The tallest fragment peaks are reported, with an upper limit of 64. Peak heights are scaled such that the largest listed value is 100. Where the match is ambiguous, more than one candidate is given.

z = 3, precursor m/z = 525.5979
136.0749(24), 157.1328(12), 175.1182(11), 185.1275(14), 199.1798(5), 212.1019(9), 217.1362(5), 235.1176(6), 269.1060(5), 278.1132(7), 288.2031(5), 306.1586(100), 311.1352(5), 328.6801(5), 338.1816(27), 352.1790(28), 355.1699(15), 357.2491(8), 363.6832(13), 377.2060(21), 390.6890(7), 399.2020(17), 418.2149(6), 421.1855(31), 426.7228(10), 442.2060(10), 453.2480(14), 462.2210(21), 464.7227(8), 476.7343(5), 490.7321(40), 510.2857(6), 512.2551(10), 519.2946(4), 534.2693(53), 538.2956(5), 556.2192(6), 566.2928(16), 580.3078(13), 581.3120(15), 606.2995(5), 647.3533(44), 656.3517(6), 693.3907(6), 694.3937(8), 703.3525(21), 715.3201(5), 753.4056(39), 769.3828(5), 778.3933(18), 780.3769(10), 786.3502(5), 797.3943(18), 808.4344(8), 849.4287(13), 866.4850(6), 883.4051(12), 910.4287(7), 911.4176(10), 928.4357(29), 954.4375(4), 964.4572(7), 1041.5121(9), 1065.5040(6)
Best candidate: KIMHTDAMIIDMR
ID confidence: almost certain
Elemental formula: C66H115N19O19S3 | Monoisotopic mass: 1573.7779 Da | Explained intensity: 48% | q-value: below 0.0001 | From protein: Retinol-binding protein 3 (RBP3, P10745) | Location: 1070-1082 | Order not shown by the fragments: K1-H4
Identified fragments: 306.16 [y2], 534.27 [y4], 647.35 [y5], 421.19 [y3], 928.44 [b8], 797.39 [b7], 778.39 [y6], 399.20 [b7^2], 355.17 [b6-17^2], 363.68 [b6^2], 849.43 [y7], 175.12 [y1], 780.38 [b7-17], 911.42 [b8-17], 512.26 [b9-18^2], 1041.51 [b9], 464.72 [b8^2], 964.46 [y8], 390.69 [b7-17^2], 910.43 [b8-18], 510.29 [b4], 1065.50 [y9], 269.11 [int MH]

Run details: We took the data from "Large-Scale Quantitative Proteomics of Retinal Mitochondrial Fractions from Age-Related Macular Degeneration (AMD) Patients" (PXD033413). The biological source of the sample is Homo sapiens. Sample details: material: retinal pigment epithelium, organelle-enriched fraction; clinical group: early AMD (Minnesota Grading System stage 2). Protein digestion was performed with trypsin. Instrument | Orbitrap Fusion Lumos.